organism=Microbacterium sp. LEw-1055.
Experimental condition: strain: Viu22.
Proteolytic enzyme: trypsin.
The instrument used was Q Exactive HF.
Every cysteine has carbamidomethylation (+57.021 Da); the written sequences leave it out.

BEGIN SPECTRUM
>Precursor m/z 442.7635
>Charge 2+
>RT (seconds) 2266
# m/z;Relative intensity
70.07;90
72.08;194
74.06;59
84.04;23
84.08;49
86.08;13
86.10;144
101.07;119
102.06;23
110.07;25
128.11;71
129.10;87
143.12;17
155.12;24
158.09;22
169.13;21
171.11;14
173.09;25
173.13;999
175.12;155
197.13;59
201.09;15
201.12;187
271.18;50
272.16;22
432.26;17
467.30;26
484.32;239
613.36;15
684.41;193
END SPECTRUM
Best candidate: TVAEPVIR
Probability: 99%
Error: -0.3 ppm; Share of listed intensity explained: 86%; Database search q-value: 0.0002; Observed mass: 883.512 Da; Order not fixed by the main ion series: T1-V2, P5-I7
Ion assignments: 70.07 is imm. P | 72.08 is imm. V | 74.06 is a1 | 84.04 is imm. E-18 | 86.10 is imm. L/I | 102.06 is imm. E | 143.12 is VA-28 internal | 158.09 is y1-17 | 169.13 is PV-28 internal | 171.11 is VA internal | 173.09 is AE-28 internal | 173.13 is a2 | 175.12 is y1 | 197.13 is PV internal | 201.09 is AE internal | 201.12 is b2 | 271.18 is y2-17 | 272.16 is b3 | 467.30 is y4-17 | 484.32 is y4 | 613.36 is y5 | 684.41 is y6